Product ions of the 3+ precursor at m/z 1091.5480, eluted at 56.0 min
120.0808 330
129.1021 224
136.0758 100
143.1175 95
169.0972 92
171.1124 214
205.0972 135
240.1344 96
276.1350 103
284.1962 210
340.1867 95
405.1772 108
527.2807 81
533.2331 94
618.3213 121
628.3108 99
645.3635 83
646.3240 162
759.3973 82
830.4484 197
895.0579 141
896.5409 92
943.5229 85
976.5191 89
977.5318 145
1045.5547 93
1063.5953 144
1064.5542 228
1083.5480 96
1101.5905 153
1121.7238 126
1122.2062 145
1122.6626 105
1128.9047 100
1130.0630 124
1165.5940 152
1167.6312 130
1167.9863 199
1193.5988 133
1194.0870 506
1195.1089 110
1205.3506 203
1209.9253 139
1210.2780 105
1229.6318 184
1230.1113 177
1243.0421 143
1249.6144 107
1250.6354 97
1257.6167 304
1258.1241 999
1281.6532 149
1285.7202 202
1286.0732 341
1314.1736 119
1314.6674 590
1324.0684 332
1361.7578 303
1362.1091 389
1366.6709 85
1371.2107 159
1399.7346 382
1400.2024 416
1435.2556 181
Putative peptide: FGAEAGLLGAGAMAMDEFMGLGILERFKNQK 0.60
Fragment annotation:
120.0808,Imm-F
129.1021,y1-H2O
205.0972,b2
276.1350,b3
405.1772,b4
533.2331,b6
618.3213,a7
628.3108,b7-H2O
646.3240,b7
759.3973,b8
1193.5988,y21 2+
1257.6167,y23 2+
1314.1736,y24 2+

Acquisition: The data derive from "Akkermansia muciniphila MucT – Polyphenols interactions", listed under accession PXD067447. Organism of origin: Akkermansia muciniphila ATCC BAA-835. Conditions of this sample: strain: MucT (ATCC BAA-835); material: cells; medium: basal medium; treatment: vehicle control; time: 21 h. The peptides result from digestion with trypsin. These are HCD spectra acquired on Orbitrap Exploris 480.